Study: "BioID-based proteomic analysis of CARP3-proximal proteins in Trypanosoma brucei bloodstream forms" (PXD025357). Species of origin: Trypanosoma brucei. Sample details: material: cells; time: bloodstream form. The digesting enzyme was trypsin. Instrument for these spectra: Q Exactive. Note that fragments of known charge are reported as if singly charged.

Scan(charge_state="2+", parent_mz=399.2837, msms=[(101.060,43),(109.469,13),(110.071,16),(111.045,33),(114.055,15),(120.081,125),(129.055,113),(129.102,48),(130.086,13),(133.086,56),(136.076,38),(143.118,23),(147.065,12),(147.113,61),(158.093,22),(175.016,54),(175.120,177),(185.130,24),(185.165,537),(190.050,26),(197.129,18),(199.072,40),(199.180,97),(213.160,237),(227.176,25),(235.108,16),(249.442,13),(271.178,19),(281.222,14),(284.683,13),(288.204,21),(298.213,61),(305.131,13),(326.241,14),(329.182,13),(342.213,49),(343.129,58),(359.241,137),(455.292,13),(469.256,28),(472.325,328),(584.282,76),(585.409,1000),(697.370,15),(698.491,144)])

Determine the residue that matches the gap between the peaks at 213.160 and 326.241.
Peak-to-peak difference 113.081; matches leucine or isoleucine (L/I), residue mass 113.084.

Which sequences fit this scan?
VLLLALR
Reliability: near certain

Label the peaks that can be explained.
* 158.093 = y1-NH3
* 175.120 = y1
* 185.130 = internal-LA
* 185.165 = a2
* 199.180 = internal-LL-CO
* 213.160 = b2
* 227.176 = internal-LL
* 271.178 = y2-NH3
* 288.204 = y2
* 298.213 = internal-LLA
* 326.241 = b3
* 342.213 = y3-NH3
* 359.241 = y3
* 472.325 = y4
* 585.409 = y5
* 698.491 = y6

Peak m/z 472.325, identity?
The peak at m/z 472.325 is assigned to y4, which represents the last 4 residues (LALR), charge 1+.

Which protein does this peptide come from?
DNA-directed RNA polymerase I subunit RPA1 (TRP11, P16355), residues 811 to 817.

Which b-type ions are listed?
b2 and b3.